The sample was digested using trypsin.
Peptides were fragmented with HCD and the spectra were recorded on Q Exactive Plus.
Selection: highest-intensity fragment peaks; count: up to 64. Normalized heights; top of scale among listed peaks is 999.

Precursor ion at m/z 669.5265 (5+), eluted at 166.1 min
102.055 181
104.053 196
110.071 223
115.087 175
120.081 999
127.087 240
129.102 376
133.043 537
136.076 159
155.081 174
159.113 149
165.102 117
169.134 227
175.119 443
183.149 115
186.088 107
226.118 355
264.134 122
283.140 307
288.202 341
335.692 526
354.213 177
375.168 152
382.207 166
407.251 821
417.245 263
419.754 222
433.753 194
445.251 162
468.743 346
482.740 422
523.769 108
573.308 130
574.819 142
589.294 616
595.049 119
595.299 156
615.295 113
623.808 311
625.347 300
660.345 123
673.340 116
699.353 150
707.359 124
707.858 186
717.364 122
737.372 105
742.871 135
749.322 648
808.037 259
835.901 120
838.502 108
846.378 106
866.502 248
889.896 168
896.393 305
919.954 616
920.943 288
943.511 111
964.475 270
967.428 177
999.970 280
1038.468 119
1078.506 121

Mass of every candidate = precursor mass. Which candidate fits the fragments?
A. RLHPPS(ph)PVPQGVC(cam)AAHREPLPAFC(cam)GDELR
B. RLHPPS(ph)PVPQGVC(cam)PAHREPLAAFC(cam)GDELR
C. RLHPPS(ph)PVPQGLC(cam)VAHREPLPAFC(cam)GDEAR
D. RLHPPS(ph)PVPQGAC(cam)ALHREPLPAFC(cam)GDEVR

B fits best.

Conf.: confident, 99%
Peak annotations: E immonium (102.055), H immonium (110.071), F immonium (120.081), b2-NH3^2 (127.087), C(cam) immonium (133.043), y1 (175.119), int. QG (186.088), int. PQ (226.118), int. PQG (283.140), y2 (288.202), b6-H3PO4^2 (335.692), y6^2 (375.168), int. VPQG (382.207), b3 (407.251), y3 (417.245), b8-H3PO4^2 (433.753), b8^2 (482.740), b11-H3PO4^2 (574.819), y5 (589.294), b10^2 (595.299), b11-NH3^2 (615.295), b11^2 (623.808), b12^2 (673.340), y6 (749.322), y14^2 (835.901), b8-H3PO4 (866.502), y7 (896.393), y16^2 (919.954), b8 (964.475), y8 (967.428), y17^2 (999.970), y9 (1038.468)